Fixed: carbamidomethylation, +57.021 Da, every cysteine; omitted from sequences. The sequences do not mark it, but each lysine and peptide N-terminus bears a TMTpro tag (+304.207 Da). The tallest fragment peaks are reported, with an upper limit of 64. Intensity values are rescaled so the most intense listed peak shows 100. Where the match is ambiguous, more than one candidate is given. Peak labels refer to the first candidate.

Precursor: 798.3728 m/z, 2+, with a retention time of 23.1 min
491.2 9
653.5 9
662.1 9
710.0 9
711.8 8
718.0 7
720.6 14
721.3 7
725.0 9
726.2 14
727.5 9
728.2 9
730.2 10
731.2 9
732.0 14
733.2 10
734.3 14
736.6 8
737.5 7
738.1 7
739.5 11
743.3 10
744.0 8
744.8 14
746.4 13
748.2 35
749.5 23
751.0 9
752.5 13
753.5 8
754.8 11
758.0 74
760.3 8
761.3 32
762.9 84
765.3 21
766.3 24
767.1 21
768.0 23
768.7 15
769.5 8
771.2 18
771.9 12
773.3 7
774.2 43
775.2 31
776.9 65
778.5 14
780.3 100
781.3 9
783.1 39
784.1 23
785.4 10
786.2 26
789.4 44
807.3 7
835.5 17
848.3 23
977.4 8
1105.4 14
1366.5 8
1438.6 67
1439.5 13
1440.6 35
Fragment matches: 761.3 (y7), 848.3 (y8 +S), 977.4 (y9 +E), 1105.4 (y11 +GA), 491.2 (b2 +GE), 748.2 (b5 +GAE), 835.5 (b6 +S), 743.3 (y7-18), 730.2 (b5-18), 807.3 (a6), 789.4 (precursor-18^2+)
Best hit: GEGAESPGGQSCR [0.55]

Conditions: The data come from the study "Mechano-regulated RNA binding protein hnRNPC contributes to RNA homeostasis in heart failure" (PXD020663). Source species: Homo sapiens. Proteolysis: trypsin. Instrument used: Orbitrap Fusion Lumos. Fragmentation used: CID. Fragment tolerance: 0.5 m/z.